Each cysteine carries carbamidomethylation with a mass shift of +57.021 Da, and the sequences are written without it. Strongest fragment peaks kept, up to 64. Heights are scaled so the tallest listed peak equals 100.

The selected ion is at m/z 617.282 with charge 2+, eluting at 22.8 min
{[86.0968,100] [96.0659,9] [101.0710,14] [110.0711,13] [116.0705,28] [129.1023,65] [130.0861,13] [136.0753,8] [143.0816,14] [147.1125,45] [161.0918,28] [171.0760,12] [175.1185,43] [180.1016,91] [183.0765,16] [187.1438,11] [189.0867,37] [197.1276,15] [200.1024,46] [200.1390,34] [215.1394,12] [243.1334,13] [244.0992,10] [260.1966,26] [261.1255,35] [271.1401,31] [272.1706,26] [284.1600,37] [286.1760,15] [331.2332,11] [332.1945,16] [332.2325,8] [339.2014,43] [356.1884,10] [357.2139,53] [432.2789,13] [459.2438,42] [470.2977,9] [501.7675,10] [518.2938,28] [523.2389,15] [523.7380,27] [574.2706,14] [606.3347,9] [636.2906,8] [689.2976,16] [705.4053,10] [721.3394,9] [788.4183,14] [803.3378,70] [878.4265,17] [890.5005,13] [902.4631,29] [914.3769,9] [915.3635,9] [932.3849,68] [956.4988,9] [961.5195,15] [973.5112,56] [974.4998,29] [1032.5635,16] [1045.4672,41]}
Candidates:
1) STLENDDHFR	0.90
Modifications: none
Elemental formula: C51H76N16O20
Residues the ladder does not order: S1-T2, H8-F9
Explained peaks:
- y1, 175.1185
- y3, 459.2438
- y4, 574.2706
- y5, 689.2976
- y6, 803.3378
- y7, 932.3849
- y8, 1045.4672
- y8^2, 523.2389
- b2, 189.0867
- y7-H2O, 914.3769
- y7-NH3, 915.3635
- b2-H2O, 171.0760
- b3-H2O, 284.1600
- a2, 161.0918
- L/I immonium, 86.0968
- H immonium, 110.0711

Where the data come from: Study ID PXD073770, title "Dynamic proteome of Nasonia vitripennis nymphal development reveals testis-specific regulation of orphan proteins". The sample was taken from Nasonia vitripennis. Digested with trypsin. Instrument used: Q Exactive HF.